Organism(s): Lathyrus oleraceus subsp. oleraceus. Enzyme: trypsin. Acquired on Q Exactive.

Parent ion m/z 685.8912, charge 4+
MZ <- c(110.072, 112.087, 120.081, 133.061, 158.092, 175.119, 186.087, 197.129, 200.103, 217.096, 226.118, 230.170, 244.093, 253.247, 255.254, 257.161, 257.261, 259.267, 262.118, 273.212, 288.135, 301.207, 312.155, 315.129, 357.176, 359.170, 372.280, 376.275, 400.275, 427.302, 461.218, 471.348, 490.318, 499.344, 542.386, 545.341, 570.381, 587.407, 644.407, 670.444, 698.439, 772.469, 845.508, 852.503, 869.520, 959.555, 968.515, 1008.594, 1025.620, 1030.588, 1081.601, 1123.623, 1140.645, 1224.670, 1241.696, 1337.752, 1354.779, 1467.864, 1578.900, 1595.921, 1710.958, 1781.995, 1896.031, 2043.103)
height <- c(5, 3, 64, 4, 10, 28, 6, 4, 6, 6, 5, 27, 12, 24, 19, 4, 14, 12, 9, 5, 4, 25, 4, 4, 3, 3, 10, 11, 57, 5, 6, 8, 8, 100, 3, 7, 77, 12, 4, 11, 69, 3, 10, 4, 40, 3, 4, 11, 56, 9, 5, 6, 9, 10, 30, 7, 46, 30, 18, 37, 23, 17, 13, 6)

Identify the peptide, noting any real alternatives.
(+229.16)-AVVAQFNADQLLTDRPQVSALVR [firm]

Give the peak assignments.
b3 = 499.344, b4 = 570.381, b5 = 698.439, immonium F = 120.081, b2 = 400.275, y9 = 1025.620, y12 = 1354.779, y8 = 869.520, y14 = 1595.921, y13 = 1467.864, y11 = 1241.696, y1 = 175.119, tag ion = 230.170, b1 = 301.207, y15 = 1710.958, y14-NH3 = 1578.900, y16 = 1781.995, y17 = 1896.031, int(DQ) = 244.093, a5 = 670.444, y9-NH3 = 1008.594, y11-NH3 = 1224.670, y1-NH3 = 158.092, b6 = 845.508, a2 = 372.280, y10 = 1140.645, b8 = 1030.588, int(FN) = 262.118, a3 = 471.348, y12-NH3 = 1337.752, y5 = 545.341, int(AQ) = 200.103, y10-NH3 = 1123.623, int(AQFN) = 461.218, int(NA) = 186.087, y18 = 2043.103, a1 = 273.212, int(PQ) = 226.118, int(ADQ) = 315.129, y6 = 644.407, y2-NH3 = 257.161, immonium R-NH3 = 112.087, a4 = 542.386, int(DQL) = 357.176, y7 = 772.469, b7 = 959.555